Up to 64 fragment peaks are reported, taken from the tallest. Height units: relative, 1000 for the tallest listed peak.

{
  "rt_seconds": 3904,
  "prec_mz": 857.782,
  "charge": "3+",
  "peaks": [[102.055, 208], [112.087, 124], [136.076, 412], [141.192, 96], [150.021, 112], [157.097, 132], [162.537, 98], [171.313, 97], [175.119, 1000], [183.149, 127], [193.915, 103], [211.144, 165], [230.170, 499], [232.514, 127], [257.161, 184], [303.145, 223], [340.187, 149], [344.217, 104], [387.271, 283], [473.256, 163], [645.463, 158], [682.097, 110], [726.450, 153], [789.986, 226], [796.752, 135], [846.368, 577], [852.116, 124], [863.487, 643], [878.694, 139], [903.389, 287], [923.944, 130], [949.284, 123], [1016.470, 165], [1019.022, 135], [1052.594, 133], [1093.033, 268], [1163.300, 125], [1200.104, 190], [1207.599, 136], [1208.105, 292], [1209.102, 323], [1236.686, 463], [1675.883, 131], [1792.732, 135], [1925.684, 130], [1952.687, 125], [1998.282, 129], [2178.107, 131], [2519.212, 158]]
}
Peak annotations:
175.119	y(1)
387.271	y(3)
726.450	y(6)
1236.686	y(12)
863.487	y(16)^2+
344.217	b(2)
473.256	b(3)
846.368	b(6)
903.389	b(7)
1016.470	b(8)
1093.033	b(19)^2+
257.161	y(2)-NH3
183.149	internal-PL-CO
211.144	internal-PL
340.187	internal-PLE
102.055	imm. E
112.087	imm. R-NH3
136.076	imm. Y
230.170	intact tag
Best candidate: [TMT6plex]-GGEEEDGIYRPSPAGTPLELVR
Confidence in the match: 90%
Could also be: none close
Elemental formula: C109[13C]4H180N29[15N]O38; Monoisotopic mass: 2570.3179 Da; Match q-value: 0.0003

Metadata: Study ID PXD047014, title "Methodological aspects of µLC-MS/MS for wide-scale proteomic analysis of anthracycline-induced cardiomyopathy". The biological material was derived from Oryctolagus cuniculus. The protein sample was treated with trypsin for digestion. Peptides were fragmented with HCD and the spectra were recorded on Q Exactive.